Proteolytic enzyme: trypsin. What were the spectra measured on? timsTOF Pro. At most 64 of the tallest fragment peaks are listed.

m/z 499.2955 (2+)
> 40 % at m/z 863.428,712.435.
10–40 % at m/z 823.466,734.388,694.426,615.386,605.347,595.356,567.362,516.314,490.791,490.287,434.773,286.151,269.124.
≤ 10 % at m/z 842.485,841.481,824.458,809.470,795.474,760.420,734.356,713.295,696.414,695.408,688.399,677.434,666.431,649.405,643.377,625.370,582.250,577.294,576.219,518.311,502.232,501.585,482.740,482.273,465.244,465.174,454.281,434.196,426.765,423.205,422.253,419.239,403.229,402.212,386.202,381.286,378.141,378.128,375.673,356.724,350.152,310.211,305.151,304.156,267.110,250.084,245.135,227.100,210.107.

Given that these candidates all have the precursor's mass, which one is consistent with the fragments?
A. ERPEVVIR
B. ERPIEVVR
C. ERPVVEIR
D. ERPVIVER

Candidate D. The b and y ion matches total 6 for A, 6 for B, 8 for C and 11 for D.

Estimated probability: 0.99
Annotated peaks:
* 269.124 = b2-NH3+
* 286.151 = b2+
* 310.211 = internal PVI
* 356.724 = y6++
* 386.202 = y3-NH3+
* 403.229 = y3+
* 434.773 = y7++
* 454.281 = a4+
* 465.244 = b4-NH3+
* 482.273 = b4+
* 490.287 = parent-H2O++
* 490.791 = parent-H2O++ isotope
* 516.314 = y4+
* 567.362 = a5+
* 595.356 = b5+
* 615.386 = y5+
* 666.431 = a6+
* 694.426 = b6+
* 695.408 = y6-NH3+
* 712.435 = y6+
* 795.474 = a7+
* 823.466 = b7+